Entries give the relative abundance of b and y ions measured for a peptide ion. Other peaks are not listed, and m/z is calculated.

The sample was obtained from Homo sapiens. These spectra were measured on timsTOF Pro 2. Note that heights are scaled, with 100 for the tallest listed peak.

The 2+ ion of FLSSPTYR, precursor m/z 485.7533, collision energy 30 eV
710.347 ... 100 <y6> / 623.315 ... 54 <y5>
536.283 ... 42 <y4> / 338.182 ... 28 <y2>
439.230 ... 27 <y3> / 823.431 ... 13 <y7>
435.224 ... 11 <b4> / 796.388 ... 10 <b7>
348.192 ... 9 <b3> / 261.160 ... 5 <b2>

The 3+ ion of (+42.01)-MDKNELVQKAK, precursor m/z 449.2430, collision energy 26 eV
573.372 ... 100 <y5> / 660.266 ... 99 <b5>
773.350 ... 71 <b6> / 474.303 ... 69 <y4>
346.245 ... 65 <y3> / 531.223 ... 53 <b4>
586.835 ... 49 <y10 2+> / 686.456 ... 41 <y6>
465.274 ... 40 <y8 2+> / 417.180 ... 33 <b3>

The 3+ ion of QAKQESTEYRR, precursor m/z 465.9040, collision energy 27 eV
470.728 ... 100 <y7 2+> / 534.757 ... 60 <y8 2+>
494.283 ... 58 <y3> / 598.805 ... 53 <y9 2+>
247.645 ... 46 <y3 2+> / 406.206 ... 42 <y6 2+>
634.323 ... 42 <y10 2+> / 940.448 ... 33 <y7>
623.326 ... 28 <y4> / 724.374 ... 10 <y5>
902.421 ... 9 <b8>

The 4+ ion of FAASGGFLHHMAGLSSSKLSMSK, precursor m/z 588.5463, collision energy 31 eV
930.977 ... 100 <y17 2+> / 857.442 ... 90 <y16 2+>
1031.514 ... 81 <y20 2+> / 800.900 ... 73 <y15 2+>
283.154 ... 69 <y5 2+> / 693.396 ... 69 <y6>
365.185 ... 66 <y3> / 954.492 ... 56 <y9>
987.998 ... 47 <y19 2+> / 1067.577 ... 45 <y10>
452.217 ... 42 <y4> / 598.321 ... 34 <y12 2+>
867.460 ... 34 <y8> / 565.301 ... 21 <y5>
1195.635 ... 21 <y12> / 780.428 ... 19 <y7>
1124.598 ... 16 <y11>

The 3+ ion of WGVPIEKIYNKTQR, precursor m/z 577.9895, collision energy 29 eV
646.363 ... 100 <y5> / 773.441 ... 87 <y13 2+>
682.356 ... 65 <b6> / 1050.605 ... 60 <y8>
646.870 ... 56 <y10 2+> / 779.425 ... 46 <b13 2+>
405.217 ... 40 <y6 2+> / 404.225 ... 39 <y3>
461.759 ... 38 <y7 2+> / 1179.648 ... 35 <y9>
809.426 ... 32 <y6> / 343.176 ... 27 <b3>
922.510 ... 27 <y7> / 810.451 ... 15 <b7>
590.328 ... 13 <y9 2+> / 695.396 ... 12 <y11 2+>